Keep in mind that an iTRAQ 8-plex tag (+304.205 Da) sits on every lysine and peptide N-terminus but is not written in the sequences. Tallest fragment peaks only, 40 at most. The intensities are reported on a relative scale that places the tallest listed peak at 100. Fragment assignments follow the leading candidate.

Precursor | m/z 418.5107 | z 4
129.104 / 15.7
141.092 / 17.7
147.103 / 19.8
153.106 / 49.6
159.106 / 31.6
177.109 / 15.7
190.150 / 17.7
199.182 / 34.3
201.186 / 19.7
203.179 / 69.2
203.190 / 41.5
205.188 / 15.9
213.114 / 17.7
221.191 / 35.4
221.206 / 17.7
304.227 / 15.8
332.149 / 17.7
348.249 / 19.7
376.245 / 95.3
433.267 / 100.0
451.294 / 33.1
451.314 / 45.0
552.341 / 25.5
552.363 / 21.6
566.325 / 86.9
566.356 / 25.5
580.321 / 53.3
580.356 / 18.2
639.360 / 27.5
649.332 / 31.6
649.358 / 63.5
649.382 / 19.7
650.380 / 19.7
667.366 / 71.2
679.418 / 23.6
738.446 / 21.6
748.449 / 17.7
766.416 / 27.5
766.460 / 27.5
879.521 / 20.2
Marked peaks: 451.314 -> y1+ +K, 566.356 -> y2+ +D, 679.418 -> y3+ +I, 376.245 -> b1+ +A, 433.267 -> b2+ +G, 580.321 -> b3+ +F, 667.366 -> b4+ +S, 766.416 -> b5+ +V, 879.521 -> b6+ +L, 649.358 -> b4-H2O+, 348.249 -> a1+, 552.341 -> a3+, 738.446 -> a5+
Rank 1: AGFSVLLIDK
Confidence: 0.99
Molecular formula: C64[13C]14H131N17[15N]2O20
Theoretical neutral mass: 1670.0228 Da
Explained intensity: 44%
Bond coverage: 9 of 9
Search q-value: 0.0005
From protein: Digeranylgeranylglycerophospholipid reductase (TEU_06540, A0A097QU82)
Neutral mass: 1670.014 Da
Order not shown by the fragments: none

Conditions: Species of origin: Thermococcus eurythermalis. Experimental condition: strain: A501; material: cells; medium: Thermococcales rich medium; time: mid-exponential phase; mixed conditions: pH 4, pH 7 (control), pH 9; genome: CP008887-CP008888. Enzyme: trypsin. Instrument = TripleTOF 5600.